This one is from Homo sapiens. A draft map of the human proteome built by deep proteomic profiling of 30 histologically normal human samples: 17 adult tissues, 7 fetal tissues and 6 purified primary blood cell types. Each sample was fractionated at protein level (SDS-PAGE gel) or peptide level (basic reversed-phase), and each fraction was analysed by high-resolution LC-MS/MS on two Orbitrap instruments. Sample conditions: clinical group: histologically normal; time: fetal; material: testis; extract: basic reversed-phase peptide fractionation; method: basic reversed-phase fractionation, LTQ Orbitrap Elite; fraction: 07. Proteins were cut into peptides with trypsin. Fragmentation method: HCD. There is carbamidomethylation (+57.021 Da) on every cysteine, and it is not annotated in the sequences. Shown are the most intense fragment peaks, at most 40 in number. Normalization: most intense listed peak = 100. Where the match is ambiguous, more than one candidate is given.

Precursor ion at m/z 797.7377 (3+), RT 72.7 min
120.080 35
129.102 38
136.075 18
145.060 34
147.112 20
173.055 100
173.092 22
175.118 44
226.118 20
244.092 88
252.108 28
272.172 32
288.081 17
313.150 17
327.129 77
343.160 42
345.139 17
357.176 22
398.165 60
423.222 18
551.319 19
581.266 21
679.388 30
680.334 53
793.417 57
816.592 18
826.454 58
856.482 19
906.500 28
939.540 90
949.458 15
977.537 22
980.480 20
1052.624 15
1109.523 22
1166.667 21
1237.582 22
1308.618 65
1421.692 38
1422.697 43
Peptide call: (carb)-EATAVVDQILAQEENWKFEK
How sure: 0.90
Modifications: carbamylation on the N-terminus; Mass error: +6.6 ppm; Matched intensity: 56%; Cleavages seen: 11 of 19; Protein: StAR-related lipid transfer protein 3 (STARD3, Q14849); Location: 244-263; Observed mass: 2390.191 Da; Order not fixed by the main ion series: A4-I9, E14-W16, F18-E19
Peaks accounted for:
- 120.080: immonium F
- 129.102: y1-H2O
- 145.060: a1
- 147.112: y1
- 173.055: b1
- 173.092: internal-AT
- 244.092: b2
- 327.129: b3-H2O
- 343.160: internal-VDQ
- 345.139: b3
- 357.176: internal-DQI
- 398.165: b4-H2O
- 423.222: y3
- 551.319: y4
- 980.480: y7
- 1109.523: y8
- 1237.582: y9
- 1308.618: y10
- 1421.692: y11
- 1422.697: y11 isotope